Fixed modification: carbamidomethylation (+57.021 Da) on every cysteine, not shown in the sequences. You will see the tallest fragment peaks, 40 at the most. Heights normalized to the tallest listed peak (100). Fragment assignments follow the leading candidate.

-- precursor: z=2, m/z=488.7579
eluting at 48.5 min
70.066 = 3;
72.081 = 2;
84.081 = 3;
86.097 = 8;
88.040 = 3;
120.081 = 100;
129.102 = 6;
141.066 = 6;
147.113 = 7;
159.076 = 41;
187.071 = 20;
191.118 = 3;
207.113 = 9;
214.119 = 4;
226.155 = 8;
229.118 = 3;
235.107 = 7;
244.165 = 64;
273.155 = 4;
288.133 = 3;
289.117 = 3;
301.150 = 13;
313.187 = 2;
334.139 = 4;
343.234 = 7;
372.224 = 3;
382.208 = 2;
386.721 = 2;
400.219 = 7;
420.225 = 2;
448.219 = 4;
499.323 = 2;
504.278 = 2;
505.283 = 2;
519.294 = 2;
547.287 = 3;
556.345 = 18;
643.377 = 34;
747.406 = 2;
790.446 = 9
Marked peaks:
147.113,y1 +K
244.165,y2 +P
343.234,y3 +V
499.323,y5 +GV
556.345,y6 +G
643.377,y7 +S
790.446,y8 +F
187.071,b2 +DA
334.139,b3 +F
129.102,y1-H2O
226.155,y2-H2O
313.187,y7-H2O²⁺
386.721,y8-H2O²⁺
88.040,a1
159.076,a2
207.113,internal-FS-CO
214.119,internal-GGV
235.107,internal-FS
301.150,internal-SGGV
70.066,Imm-P
72.081,Imm-V
84.081,Imm-K-NH3
120.081,Imm-F
ID: DAFSGGVVPK
Est. probability: 99%
Share of listed intensity explained: 86% | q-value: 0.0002 | Source protein: Peptidase, M16 family (PBR_1208, D8DZ96) | Location: 348-357 | Taxon: Segatella baroniae

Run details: The analysed material came from Segatella baroniae B14. Digestion was done with trypsin. Mass spectrometer Q Exactive HF, fragmentation HCD.